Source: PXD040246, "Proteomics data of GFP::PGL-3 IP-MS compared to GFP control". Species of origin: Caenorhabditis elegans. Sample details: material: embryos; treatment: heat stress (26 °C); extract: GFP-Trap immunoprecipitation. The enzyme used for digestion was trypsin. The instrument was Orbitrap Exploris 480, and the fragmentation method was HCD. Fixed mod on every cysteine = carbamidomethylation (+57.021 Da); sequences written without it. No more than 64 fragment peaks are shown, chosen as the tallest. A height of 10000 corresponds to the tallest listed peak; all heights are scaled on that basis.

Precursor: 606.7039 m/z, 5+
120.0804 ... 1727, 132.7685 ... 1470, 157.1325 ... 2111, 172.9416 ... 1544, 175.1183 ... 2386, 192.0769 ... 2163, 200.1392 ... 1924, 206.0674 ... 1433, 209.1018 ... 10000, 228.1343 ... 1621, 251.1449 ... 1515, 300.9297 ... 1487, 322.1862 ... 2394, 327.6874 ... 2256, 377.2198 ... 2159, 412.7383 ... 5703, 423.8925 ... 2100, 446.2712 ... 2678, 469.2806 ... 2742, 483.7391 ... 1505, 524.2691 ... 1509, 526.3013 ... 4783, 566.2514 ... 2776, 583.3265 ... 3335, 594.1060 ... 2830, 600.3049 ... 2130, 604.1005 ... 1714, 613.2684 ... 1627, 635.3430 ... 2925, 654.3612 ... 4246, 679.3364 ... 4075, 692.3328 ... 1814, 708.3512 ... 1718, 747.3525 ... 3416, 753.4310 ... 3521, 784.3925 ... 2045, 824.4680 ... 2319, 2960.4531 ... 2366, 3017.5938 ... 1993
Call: AHIEDLLAEHKEEMNAM(ox)NLAVAHSLAR
Estimated confidence: tentative, 60%
Could also be: AHIEDLLAEHKEEM(ox)NAMNLAVAHSLAR (tentative, 40%)
Localization is not certain.
Protein: Nop domain-containing protein (nol-58, O45012) | Taxon: Caenorhabditis elegans | Measured neutral mass: 3028.483 Da
Interpreted peaks under the best match:
| m/z | ion |
|---|---|
| 209.1018 | b2 |
| 412.7383 | y8^2+ |
| 526.3013 | y10^2+ |
| 654.3612 | y6 |
| 679.3364 | b6 |
| 753.4310 | y7 |
| 583.3265 | y5 |
| 635.3430 | y12^2+ |
| 566.2514 | b5 |
| 469.2806 | y9^2+ |
| 446.2712 | y4 |
| 322.1862 | b3 |
| 175.1183 | y1 |
| 824.4680 | y8 |
| 327.6874 | y6^2+ |
| 377.2198 | y7^2+ |
| 423.8925 | y12^3+ |
| 784.3925 | y21^3+ |
| 200.1392 | NL-CO internal |
| 228.1343 | NL internal |